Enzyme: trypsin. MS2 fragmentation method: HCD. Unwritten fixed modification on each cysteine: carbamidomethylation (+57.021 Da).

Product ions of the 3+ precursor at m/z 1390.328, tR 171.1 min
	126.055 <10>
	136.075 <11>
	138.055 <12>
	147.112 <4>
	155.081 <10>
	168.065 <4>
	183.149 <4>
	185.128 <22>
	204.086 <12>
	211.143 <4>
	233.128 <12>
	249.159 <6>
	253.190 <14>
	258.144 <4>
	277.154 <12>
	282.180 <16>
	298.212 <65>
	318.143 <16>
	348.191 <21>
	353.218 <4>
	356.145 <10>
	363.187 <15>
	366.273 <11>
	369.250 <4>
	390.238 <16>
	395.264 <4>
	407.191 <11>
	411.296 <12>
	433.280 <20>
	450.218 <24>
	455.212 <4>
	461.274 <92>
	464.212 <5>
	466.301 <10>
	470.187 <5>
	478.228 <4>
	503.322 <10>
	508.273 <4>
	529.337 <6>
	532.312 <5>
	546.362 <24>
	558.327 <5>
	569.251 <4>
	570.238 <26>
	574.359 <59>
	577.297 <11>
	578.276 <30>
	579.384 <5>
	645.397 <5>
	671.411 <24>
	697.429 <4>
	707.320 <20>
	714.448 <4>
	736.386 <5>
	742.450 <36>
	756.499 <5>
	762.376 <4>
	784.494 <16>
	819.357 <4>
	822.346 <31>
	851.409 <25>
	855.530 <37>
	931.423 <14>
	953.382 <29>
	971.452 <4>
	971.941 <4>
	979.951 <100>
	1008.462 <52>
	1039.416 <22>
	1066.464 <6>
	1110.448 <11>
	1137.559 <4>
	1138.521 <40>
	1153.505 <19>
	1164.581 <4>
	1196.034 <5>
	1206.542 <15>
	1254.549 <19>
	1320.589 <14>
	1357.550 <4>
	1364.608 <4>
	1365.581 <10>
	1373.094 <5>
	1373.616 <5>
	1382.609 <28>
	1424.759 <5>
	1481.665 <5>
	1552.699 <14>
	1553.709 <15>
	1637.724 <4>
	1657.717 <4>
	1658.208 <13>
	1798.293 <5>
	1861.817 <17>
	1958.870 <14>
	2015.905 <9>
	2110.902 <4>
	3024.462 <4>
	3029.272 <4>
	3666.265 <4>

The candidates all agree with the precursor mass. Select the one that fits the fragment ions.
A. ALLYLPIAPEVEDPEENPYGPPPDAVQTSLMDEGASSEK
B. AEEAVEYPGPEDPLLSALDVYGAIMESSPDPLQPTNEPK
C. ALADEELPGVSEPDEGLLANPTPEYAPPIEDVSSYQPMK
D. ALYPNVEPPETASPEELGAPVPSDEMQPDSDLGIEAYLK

Selected: A, ALLYLPIAPEVEDPEENPYGPPPDAVQTSLMDEGASSEK. Totals of matched b and y ions: 29 for A, 1 for B, 3 for C and 3 for D.

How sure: 99%
Peak identities: y19^2 979.951, b4 461.274, b3 298.212, b5 574.359, y20^2 1008.462, y22^2 1138.521, b8 855.530, y8 822.346, y6 578.276, y9 953.382, y13 1382.609, internal-PEVED 570.238, y4 450.218, b6 671.411, a5 546.362, b2 185.128, a4 433.280, y7 707.320, y12 1254.549, y11 1153.505, b7 784.494, internal-PYG 318.143, internal-PIA 282.180, internal-LLY 390.238, y3 363.187, y15 13C 1553.709, y18^2 931.423, y15 1552.699, y31^2 13C 1658.208, internal-LY 277.154, imm. Y 136.075, internal-PPPDAV 577.297, internal-PPPD 407.191, internal-PEE 356.145, internal-LLYL 503.322, internal-GP 155.081, y13-NH3 1365.581, y20 2015.905, internal-LY-CO 249.159, y10 1066.464, a7 756.499, internal-PEEN 470.187, b13 1424.759, y14 1481.665, y34^2 1798.293, y26^2 1373.094, y1 147.112, internal-PPPDA 478.228, internal-LP-CO 183.149, y31^2 1657.717, internal-PEVE 455.212, internal-PIAPE 508.273, internal-LPIA 395.264, y13-H2O 1364.608, y2-H2O 258.144, internal-LP 211.143